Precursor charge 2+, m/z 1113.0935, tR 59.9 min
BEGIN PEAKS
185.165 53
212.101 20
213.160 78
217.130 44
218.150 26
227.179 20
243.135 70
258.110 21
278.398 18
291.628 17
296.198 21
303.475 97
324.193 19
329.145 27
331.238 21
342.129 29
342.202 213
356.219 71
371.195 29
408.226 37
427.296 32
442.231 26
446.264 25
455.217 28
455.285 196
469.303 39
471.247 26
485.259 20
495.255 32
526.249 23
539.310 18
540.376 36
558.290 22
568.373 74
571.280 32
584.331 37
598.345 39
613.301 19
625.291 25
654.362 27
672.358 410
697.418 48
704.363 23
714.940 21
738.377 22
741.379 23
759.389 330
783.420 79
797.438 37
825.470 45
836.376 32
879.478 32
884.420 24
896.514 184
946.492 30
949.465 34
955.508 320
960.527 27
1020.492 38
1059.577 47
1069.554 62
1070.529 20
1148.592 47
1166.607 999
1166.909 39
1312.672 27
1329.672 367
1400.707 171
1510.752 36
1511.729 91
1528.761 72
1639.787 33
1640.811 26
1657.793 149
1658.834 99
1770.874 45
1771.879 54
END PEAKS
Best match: VLELIEQAYPNPVSPEDLAK
How sure: high
Modifications: none | Chemical formula: C101H161N23O33 | Error: +4.4 ppm | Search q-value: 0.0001 | Taxon: Drosophila melanogaster | Observed mass: 2224.172 Da | Order taken from the database: V1-L2, P12-V13, P15-E16, A19-K20
Annotation:
218.150  y2
331.238  y3
446.264  y4
672.358  y6
759.389  y7
955.508  y9
1069.554  y10
1166.607  y11
1329.672  y12
1400.707  y13
1528.761  y14
1657.793  y15
1770.874  y16
213.160  b2
342.202  b3
455.285  b4
568.373  b5
697.418  b6
825.470  b7
896.514  b8
1059.577  b9
741.379  y7-H2O
1148.592  y11-H2O
1510.752  y14-H2O
1511.729  y14-NH3
1639.787  y15-H2O
1640.811  y15-NH3
324.193  b3-H2O
879.478  b8-NH3
185.165  a2
427.296  a4
540.376  a5
212.101  int(PN)
243.135  int(LE)
258.110  int(EQ)
329.145  int(EQA)
342.129  int(PED)
356.219  int(LEL)
371.195  int(IEQ)
408.226  int(PNPV)
442.231  int(IEQA)
455.217  int(PEDL)
469.303  int(LELI)
485.259  int(ELIE)
495.255  int(PNPVS)
526.249  int(PEDLA)
1771.879  y16 isotope

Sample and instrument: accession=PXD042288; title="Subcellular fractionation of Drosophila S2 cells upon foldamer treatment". The origin of the sample is Drosophila melanogaster. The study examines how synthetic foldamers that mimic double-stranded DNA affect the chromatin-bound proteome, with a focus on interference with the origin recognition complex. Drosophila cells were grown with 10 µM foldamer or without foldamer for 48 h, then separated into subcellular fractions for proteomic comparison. Sample conditions: material: cultured cells; medium: Schneider's Drosophila medium; time: 48 h. The protease used was trypsin. Instrument used: Q Exactive HF. Fragmentation used: HCD.